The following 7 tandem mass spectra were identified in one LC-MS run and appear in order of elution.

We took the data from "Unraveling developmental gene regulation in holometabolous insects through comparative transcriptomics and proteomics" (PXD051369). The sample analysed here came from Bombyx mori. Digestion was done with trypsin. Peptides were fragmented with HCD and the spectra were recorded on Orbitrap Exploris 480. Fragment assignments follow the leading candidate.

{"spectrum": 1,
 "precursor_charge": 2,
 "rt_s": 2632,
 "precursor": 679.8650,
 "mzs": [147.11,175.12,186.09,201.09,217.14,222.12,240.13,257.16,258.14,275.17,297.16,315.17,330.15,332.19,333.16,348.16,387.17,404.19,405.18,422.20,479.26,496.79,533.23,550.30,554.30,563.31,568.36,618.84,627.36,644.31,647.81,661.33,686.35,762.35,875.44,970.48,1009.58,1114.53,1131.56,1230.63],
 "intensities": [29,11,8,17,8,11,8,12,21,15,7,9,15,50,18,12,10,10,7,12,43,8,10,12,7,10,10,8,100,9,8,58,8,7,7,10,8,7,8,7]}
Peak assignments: {"y1": 147.11, "y6": 762.35, "y7": 875.44, "y9": 1131.56, "y10": 1230.63, "b8": 970.48, "y2-18": 258.14, "y9-17": 1114.53}
Assignment: KVQQIEEDLEK
Confidence: high
Backbone bonds with an ion: 6 of 10
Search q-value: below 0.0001
Measured neutral mass: 1357.715 Da

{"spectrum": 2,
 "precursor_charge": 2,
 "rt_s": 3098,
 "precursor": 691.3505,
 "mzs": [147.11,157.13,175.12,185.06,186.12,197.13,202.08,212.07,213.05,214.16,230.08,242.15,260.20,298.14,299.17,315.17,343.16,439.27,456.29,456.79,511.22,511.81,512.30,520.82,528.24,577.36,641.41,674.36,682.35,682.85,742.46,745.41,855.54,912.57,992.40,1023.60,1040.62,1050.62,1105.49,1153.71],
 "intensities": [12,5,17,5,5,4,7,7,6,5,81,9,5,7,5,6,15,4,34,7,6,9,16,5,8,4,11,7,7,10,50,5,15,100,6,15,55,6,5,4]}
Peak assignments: {"y1": 147.11, "y2": 260.20, "y7": 745.41, "b2": 242.15, "b9-17": 992.40, "b10-17": 1105.49, "a2": 214.16, "parent-18^2": 682.35, "parent-17^2": 682.85}
Assignment: QLEEHGADELLK
Confidence: high
Backbone bonds with an ion: 4 of 11
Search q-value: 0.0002
Measured neutral mass: 1380.686 Da

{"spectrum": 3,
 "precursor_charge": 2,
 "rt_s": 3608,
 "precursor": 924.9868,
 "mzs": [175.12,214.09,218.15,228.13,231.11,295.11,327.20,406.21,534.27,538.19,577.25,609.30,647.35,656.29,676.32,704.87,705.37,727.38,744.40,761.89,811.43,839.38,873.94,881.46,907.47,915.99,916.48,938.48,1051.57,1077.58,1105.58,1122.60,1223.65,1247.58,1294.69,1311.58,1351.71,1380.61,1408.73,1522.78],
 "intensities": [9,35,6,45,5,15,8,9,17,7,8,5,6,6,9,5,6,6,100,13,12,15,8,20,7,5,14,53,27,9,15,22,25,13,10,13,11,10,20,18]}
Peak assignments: {"y1": 175.12, "y4": 406.21, "y6": 534.27, "y7": 647.35, "y8": 744.40, "y9": 881.46, "y10": 938.48, "y11": 1051.57, "y12": 1122.60, "y13": 1223.65, "y14": 1294.69, "y15": 1351.71, "y16": 1408.73, "y16^2": 704.87, "y17": 1522.78, "y17^2": 761.89, "y18^2": 811.43, "b2": 228.13, "b3": 327.20, "b8": 727.38, "b12": 1105.58, "b7-17": 609.30, "a12": 1077.58, "parent-18^2": 915.99, "parent-17^2": 916.48, "y16^2 13C": 705.37}
Assignment: LNVNGGATALGHPLGASGSR
Confidence: very high
Backbone bonds with an ion: 15 of 19
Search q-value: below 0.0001
Measured neutral mass: 1847.959 Da

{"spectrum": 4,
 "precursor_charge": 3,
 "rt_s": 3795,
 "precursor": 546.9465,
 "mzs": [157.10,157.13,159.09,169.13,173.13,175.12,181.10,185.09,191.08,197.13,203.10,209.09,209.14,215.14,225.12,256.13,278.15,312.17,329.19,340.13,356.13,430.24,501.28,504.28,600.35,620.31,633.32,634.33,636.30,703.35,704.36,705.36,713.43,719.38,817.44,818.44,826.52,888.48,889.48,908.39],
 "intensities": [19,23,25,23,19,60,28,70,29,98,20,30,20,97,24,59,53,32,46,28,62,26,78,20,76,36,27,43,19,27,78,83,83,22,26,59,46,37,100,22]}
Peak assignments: {"y3": 329.19, "y4": 430.24, "y5": 501.28, "y6": 600.35, "y7": 713.43, "y8": 826.52, "y12^2": 634.33, "b13^2": 704.36, "y3-17": 312.17, "b2-18": 225.12, "b8-18": 908.39, "a2": 215.14, "int(TPG)": 256.13}
Assignment: ELESGC(cam)HLLVATPGR
Confidence: very high
Backbone bonds with an ion: 8 of 14
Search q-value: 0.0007
Measured neutral mass: 1637.818 Da

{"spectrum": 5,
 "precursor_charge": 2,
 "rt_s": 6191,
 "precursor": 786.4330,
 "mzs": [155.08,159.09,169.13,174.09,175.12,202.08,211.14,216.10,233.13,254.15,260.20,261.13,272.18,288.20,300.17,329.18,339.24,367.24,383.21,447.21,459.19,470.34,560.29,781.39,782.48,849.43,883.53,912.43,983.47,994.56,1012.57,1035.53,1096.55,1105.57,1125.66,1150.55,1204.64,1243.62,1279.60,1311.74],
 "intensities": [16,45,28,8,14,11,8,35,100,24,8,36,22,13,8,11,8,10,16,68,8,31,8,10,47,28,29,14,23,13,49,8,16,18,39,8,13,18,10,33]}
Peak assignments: {"y2": 260.20, "y4": 470.34, "y7": 782.48, "y8": 883.53, "y9": 1012.57, "y10": 1125.66, "y11": 1311.74, "b2": 261.13, "b3": 447.21, "b4": 560.29, "y9-18": 994.56, "b3-64": 383.21, "a2": 233.13, "int(PL)": 211.14, "int(IW-28)": 272.18, "int(IW)": 300.17, "immonium W": 159.09}
Assignment: M(ox)IWIETPTNPLLK
Confidence: very high
Backbone bonds with an ion: 7 of 12
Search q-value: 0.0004
Measured neutral mass: 1570.851 Da
Further peaks fit a co-eluting peptide: SQIFLAMSTAAEFR [z=2] - y1 175.12, b2 216.10, b3 329.18, y7 781.39, y8 912.43, y9 983.47, y10 1096.55, y11 1243.62

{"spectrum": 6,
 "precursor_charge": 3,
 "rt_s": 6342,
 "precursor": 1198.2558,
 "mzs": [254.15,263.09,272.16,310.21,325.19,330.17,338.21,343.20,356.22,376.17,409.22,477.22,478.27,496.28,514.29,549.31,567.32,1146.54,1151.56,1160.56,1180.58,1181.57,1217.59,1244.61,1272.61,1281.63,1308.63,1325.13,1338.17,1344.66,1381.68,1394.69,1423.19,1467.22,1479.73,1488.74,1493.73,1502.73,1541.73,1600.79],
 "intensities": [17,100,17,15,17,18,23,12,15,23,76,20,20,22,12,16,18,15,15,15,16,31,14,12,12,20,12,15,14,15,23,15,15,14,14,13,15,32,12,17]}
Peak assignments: {"y2": 263.09, "y3": 376.17, "y4": 477.22, "y14": 1488.74, "b3": 356.22, "b5": 514.29, "b12": 1217.59, "b15": 1502.73, "b26^2": 1394.69, "b3-18": 338.21, "b5-18": 496.28, "b6-18": 567.32, "b24-17^2": 1272.61, "b29-17^2": 1493.73, "b31-17^2": 1600.79, "int(LGT-18)": 254.15, "int(LGT)": 272.16, "int(LGTA)": 343.20}
Assignment: EILGTAQSVGC(cam)TVEGRPPHDLIDDINSGALTIDE
Confidence: high
Backbone bonds with an ion: 9 of 33
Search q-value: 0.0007
Measured neutral mass: 3591.746 Da

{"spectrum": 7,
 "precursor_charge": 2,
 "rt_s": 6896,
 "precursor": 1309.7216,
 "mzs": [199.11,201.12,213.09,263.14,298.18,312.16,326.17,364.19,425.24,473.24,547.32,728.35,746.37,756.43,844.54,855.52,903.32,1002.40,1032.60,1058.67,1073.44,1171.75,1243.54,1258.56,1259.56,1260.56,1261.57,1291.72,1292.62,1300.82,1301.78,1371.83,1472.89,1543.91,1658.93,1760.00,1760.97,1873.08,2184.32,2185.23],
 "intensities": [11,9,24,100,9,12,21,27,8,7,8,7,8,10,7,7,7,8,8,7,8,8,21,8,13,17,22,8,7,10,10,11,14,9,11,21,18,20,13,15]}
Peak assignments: {"y5": 547.32, "y8": 844.54, "y10": 1058.67, "y11": 1171.75, "y12": 1300.82, "y13": 1371.83, "y14": 1472.89, "y15": 1543.91, "y16": 1658.93, "y17": 1760.00, "y18": 1873.08, "b7": 746.37, "b21": 2185.23, "b7-18": 728.35, "int(PDV)": 312.16, "int(PDVL)": 425.24}
Assignment: IGYTPDVLTDATAELTLALLLATSR
Confidence: high
Backbone bonds with an ion: 12 of 24
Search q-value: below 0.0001
Measured neutral mass: 2617.429 Da